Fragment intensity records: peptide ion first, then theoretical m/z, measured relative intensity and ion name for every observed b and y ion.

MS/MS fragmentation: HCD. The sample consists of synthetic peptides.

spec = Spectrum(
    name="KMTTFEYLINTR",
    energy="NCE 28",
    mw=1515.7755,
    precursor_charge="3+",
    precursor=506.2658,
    mz_array=[175.119,252.150,276.167,308.692,361.190,369.678,390.210,451.210,462.238,503.294,609.307,616.378,738.349,779.441,901.412,908.484,1014.496],
    intensity_array=[30,50,50,40,20,20,519,20,70,999,120,400,370,200,330,30,110],
    annotation=["y(1)+","y(4)++","y(2)+","y(5)++","b(3)+","b(6)++","y(3)+","b(7)++","b(4)+","y(4)+","b(5)+","y(5)+","b(6)+","y(6)+","b(7)+","y(7)+","b(8)+"]
)

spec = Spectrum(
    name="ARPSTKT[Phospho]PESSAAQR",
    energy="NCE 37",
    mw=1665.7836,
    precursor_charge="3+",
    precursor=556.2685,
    mz_array=[175.119,228.146,303.178,374.215,423.209,445.252,513.278,532.284,619.316,641.373,748.358,845.411],
    intensity_array=[80,150,30,80,270,90,100,210,659,999,290,619],
    annotation=["y(1)+","b(2)+","y(2)+","y(3)+","y(8)++","y(4)+","b(5)+","y(5)+","y(6)+","b(6)+","y(7)+","y(8)+"]
)

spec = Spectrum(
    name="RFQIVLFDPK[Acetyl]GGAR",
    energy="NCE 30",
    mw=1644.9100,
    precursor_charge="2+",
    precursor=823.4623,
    mz_array=[175.119,627.357,644.388,904.540,1002.537,1019.567,1101.605,1471.806,1489.816],
    intensity_array=[20,999,20,20,70,859,10,10,20],
    annotation=["y(1)+","y(6)+","b(5)+","b(7)+","y(9)+","b(8)+","y(10)+","b(13)+","y(13)+"]
)

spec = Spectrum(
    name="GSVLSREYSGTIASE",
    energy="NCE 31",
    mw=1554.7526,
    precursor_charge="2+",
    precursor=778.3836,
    mz_array=[145.061,148.060,235.092,244.129,306.130,357.213,419.214,490.246,518.757,569.280,600.346,625.822,661.341,664.315,729.389,892.452,979.484,1036.506,1112.522,1137.553,1199.554,1250.638,1312.638,1321.675],
    intensity_array=[20,509,999,110,270,60,50,20,50,140,60,40,30,30,100,220,160,130,40,629,110,370,50,370],
    annotation=["b(2)+","y(1)+","y(2)+","b(3)+","y(3)+","b(4)+","y(4)+","b(9)++","b(10)++","b(11)++","b(6)+","b(12)++","b(13)++","y(7)+","b(7)+","b(8)+","b(9)+","b(10)+","y(10)+","b(11)+","y(11)+","b(12)+","y(12)+","b(13)+"]
)

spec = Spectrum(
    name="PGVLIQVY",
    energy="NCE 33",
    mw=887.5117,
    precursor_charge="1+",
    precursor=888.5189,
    mz_array=[155.081,182.081,254.150,367.234,480.318,608.377,707.445],
    intensity_array=[150,60,739,999,390,370,220],
    annotation=["b(2)+","y(1)+","b(3)+","b(4)+","b(5)+","b(6)+","b(7)+"]
)

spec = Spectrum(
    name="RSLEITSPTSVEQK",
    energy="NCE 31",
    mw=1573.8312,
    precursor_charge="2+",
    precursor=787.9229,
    mz_array=[147.113,275.171,404.214,486.267,590.314,700.399,788.415,985.531,1072.563,1171.632,1300.674,1428.733],
    intensity_array=[20,40,20,20,10,10,999,20,20,40,70,20],
    annotation=["y(1)+","y(2)+","y(3)+","b(4)+","y(5)+","b(6)+","y(7)+","b(9)+","b(10)+","b(11)+","b(12)+","b(13)+"]
)

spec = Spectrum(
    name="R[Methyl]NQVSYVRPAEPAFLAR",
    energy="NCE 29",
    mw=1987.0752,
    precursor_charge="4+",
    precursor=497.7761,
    mz_array=[175.119,207.116,246.156,253.658,256.651,285.167,300.167,337.703,359.240,413.226,506.309,509.283,512.294,564.320,577.346,593.328,599.326,605.328,613.854,657.849,674.398,695.385,738.902,741.894,815.428,971.531],
    intensity_array=[60,60,70,40,20,50,40,190,160,300,380,20,50,20,120,40,30,50,60,999,120,150,440,260,50,10],
    annotation=["y(1)+","b(3)++","y(2)+","y(4)++","b(4)++","b(2)+","b(5)++","y(6)++","y(3)+","b(3)+","y(4)+","b(8)++","b(4)+","y(10)++","y(5)+","b(10)++","b(5)+","b(16)+++","y(11)++","b(11)++","y(6)+","y(12)++","y(13)++","b(13)++","b(14)++","y(9)+"]
)

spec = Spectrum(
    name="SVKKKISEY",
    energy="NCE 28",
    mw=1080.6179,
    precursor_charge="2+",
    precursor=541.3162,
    mz_array=[182.081,187.108,311.124,315.203,342.742,386.258,398.156,443.298,448.266,450.779,497.800,511.240,571.393,639.335,684.477,767.430,771.509,895.525,900.551],
    intensity_array=[150,180,50,20,10,40,80,60,999,989,120,30,70,160,180,390,100,519,90],
    annotation=["y(1)+","b(2)+","y(2)+","b(3)+","b(6)++","b(7)++","y(3)+","b(4)+","y(7)++","b(8)++","y(8)++","y(4)+","b(5)+","y(5)+","b(6)+","y(6)+","b(7)+","y(7)+","b(8)+"]
)

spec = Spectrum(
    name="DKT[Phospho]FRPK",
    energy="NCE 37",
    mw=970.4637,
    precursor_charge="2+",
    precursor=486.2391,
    mz_array=[147.113,244.129,244.166,400.267,547.335,728.349],
    intensity_array=[200,619,340,220,999,40],
    annotation=["y(1)+","b(2)+","y(2)+","y(3)+","y(4)+","y(5)+"]
)

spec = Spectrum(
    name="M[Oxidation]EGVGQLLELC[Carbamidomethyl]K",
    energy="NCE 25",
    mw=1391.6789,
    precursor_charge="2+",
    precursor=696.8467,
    mz_array=[147.113,277.085,307.143,334.107,420.228,433.175,490.197,549.270,558.808,618.255,623.329,662.354,731.339,775.438,844.423,903.497,960.518,973.466,1059.587,1086.550,1116.608,1245.651,1246.581],
    intensity_array=[80,410,220,260,200,340,40,290,20,60,10,260,70,240,70,110,999,80,140,50,470,60,40],
    annotation=["y(1)+","b(2)+","y(2)+","b(3)+","y(3)+","b(4)+","b(5)+","y(4)+","y(10)++","b(6)+","y(11)++","y(5)+","b(7)+","y(6)+","b(8)+","y(7)+","y(8)+","b(9)+","y(9)+","b(10)+","y(10)+","y(11)+","b(11)+"]
)

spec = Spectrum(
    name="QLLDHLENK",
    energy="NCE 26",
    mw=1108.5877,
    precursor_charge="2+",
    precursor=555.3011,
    mz_array=[147.113,242.150,261.156,355.234,390.198,434.730,470.261,491.272,503.282,640.341,755.368,849.446,868.452,963.489,981.536],
    intensity_array=[285,380,571,48,190,190,48,143,238,523,428,143,999,143,48],
    annotation=["y(1)+","b(2)+","y(2)+","b(3)+","y(3)+","y(7)++","b(4)+","y(8)++","y(4)+","y(5)+","y(6)+","b(7)+","y(7)+","b(8)+","y(8)+"]
)

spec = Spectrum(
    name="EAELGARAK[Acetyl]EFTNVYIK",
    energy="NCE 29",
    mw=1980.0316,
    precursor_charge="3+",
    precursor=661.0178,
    mz_array=[147.113,201.087,260.197,330.130,423.260,636.372,705.891,737.419,741.409,769.920,826.462,884.488,890.983,926.502,1013.530],
    intensity_array=[80,70,60,50,50,40,70,70,110,999,410,70,230,50,60],
    annotation=["y(1)+","b(2)+","y(2)+","b(3)+","y(3)+","y(5)+","y(11)++","y(6)+","y(12)++","y(13)++","y(14)++","y(7)+","y(15)++","y(16)++","y(8)+"]
)